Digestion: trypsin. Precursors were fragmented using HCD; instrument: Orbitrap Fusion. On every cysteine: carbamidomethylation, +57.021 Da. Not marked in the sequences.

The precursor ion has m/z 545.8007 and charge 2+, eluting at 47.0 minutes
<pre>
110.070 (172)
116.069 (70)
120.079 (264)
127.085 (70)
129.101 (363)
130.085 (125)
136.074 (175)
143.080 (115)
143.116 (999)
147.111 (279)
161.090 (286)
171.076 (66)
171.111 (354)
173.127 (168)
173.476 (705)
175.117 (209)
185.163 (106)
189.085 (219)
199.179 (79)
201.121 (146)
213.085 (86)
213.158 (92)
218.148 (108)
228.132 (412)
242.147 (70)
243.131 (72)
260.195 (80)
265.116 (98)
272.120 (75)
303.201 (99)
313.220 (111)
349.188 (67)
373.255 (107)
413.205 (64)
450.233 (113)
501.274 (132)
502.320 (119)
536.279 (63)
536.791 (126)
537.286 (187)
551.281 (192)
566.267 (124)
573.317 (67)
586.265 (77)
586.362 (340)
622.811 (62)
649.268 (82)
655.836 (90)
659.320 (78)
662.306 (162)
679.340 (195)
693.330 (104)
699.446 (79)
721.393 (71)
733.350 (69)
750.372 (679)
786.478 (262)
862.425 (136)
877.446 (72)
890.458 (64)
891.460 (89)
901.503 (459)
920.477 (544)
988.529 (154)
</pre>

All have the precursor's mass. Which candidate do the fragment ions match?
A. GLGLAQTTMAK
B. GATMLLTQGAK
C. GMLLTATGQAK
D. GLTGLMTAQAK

Candidate A: GLGLAQTTMAK. Matching b and y ions: 10 for A, 2 for B, 2 for C and 5 for D.

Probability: 99%
Peak annotations:
y1-H2O 129.101
y1-NH3 130.085
a2 143.116
y1 147.111
b2 171.111
y2-NH3 201.121
y2 218.148
b3 228.132
int. GLA 242.147
y3 349.188
y4 450.233
prec-H2O++ 536.791
prec-NH3++ 537.286
y5 551.281
y6-NH3 662.306
y6 679.340
y7-NH3 733.350
y7 750.372
y9 920.477